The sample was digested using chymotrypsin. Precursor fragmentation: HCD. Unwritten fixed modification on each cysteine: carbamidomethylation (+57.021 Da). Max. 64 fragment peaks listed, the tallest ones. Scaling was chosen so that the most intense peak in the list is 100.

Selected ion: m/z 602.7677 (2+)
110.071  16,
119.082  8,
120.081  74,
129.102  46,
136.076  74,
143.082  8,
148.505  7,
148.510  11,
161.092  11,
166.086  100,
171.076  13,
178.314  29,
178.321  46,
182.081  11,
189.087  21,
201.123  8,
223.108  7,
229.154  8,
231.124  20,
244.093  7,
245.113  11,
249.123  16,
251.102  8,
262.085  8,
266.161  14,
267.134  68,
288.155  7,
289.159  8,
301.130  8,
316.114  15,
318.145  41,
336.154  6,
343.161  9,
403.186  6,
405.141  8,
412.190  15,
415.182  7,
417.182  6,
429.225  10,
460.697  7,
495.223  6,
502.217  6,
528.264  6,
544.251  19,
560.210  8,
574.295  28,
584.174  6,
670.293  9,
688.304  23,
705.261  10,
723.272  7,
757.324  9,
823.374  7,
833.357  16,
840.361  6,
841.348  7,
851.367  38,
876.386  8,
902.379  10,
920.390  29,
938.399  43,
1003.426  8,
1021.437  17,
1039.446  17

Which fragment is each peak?
166.086 -> y1+; 267.134 -> y2+; 266.161 -> b2+; 429.225 -> b3+; 544.251 -> b4+; 688.304 -> b6+; 851.367 -> b7+; 938.399 -> b8+; 1039.446 -> b9+; 249.123 -> y2-H2O+; 336.154 -> y3-H2O+; 670.293 -> b6-H2O+; 833.357 -> b7-H2O+; 417.182 -> b7-H2O++; 920.390 -> b8-H2O+; 460.697 -> b8-H2O++; 1021.437 -> b9-H2O+; 823.374 -> a7+; 161.092 -> int(ST-CO); 171.076 -> int(ST-H2O); 189.087 -> int(ST); 223.108 -> int(SY-CO); 251.102 -> int(SY); 301.130 -> int(HY); 110.071 -> imm(H); 120.081 -> imm(F); 136.076 -> imm(Y)

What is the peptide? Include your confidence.
#1 KHYDGSYSTF [near certain]

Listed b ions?
b2, b3, b4, b6, b7, b8 and b9.

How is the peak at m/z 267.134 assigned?
That peak, m/z 267.134, is y2+: the last 2 residues (TF), charge 1+.

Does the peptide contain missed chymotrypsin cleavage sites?
2 skipped, after Y3 and Y7.